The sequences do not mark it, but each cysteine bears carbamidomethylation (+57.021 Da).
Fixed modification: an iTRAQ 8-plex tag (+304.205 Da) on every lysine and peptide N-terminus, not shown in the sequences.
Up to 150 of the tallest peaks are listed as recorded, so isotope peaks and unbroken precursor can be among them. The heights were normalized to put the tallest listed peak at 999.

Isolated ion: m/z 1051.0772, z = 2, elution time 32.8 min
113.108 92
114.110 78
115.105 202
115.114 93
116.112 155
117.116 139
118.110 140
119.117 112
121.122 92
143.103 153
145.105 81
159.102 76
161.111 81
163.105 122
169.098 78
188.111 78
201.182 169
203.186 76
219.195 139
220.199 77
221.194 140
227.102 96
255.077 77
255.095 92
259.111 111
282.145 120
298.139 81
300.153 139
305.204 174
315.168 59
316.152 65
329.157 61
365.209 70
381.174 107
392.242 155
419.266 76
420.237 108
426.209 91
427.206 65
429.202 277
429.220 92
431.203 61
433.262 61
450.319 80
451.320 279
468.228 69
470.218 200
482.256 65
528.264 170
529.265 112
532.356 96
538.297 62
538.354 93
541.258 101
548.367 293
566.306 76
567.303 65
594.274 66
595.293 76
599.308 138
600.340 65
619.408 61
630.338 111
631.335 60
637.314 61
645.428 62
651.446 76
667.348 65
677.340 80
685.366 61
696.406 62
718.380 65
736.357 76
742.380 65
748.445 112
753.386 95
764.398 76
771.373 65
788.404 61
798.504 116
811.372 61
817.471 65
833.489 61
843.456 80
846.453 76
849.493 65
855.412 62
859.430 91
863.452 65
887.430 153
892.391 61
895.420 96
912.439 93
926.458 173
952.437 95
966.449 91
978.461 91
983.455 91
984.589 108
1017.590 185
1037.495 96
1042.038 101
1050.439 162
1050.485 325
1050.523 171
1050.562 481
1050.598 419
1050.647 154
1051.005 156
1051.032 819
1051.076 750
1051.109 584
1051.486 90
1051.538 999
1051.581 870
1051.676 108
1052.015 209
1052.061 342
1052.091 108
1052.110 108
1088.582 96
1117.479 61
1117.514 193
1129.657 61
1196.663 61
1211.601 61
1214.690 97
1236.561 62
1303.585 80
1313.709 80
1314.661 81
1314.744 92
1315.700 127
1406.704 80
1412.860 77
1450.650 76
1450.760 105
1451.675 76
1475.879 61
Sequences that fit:
1. SSSTGYTEWFLSK (prob. 99%)
Monoisotopic mass: 2100.0989 Da
Error: +19.5 ppm
Cleavages seen: 9 of 12
Residues whose order the peaks leave open: G5-Y6, T7-E8
Peak assignments: 113.108 -> tag reporter | 114.110 -> tag reporter | 115.105 -> tag reporter | 115.114 -> tag reporter | 116.112 -> tag reporter | 117.116 -> tag reporter | 118.110 -> tag reporter | 119.117 -> tag reporter | 121.122 -> tag reporter | 392.242 -> b1 | 451.320 -> y1 | 538.354 -> y2 | 566.306 -> b3 | 651.446 -> y3 | 667.348 -> b4 | 798.504 -> y4 | 887.430 -> b6 | 984.589 -> y5 | 1042.038 -> prec-H2O(2+) | 1117.514 -> b8 | 1196.663 -> y7-H2O | 1214.690 -> y7 | 1303.585 -> b9 | 1450.650 -> b10

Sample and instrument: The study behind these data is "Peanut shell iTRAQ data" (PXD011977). Sample origin: Arachis hypogaea. Experimental condition: run type: fraction series; material: shell; extract: high-pH reversed-phase peptide fraction; itraq channels: mixed treatment conditions. The proteins were cleaved with trypsin. MS/MS acquired on TripleTOF 5600.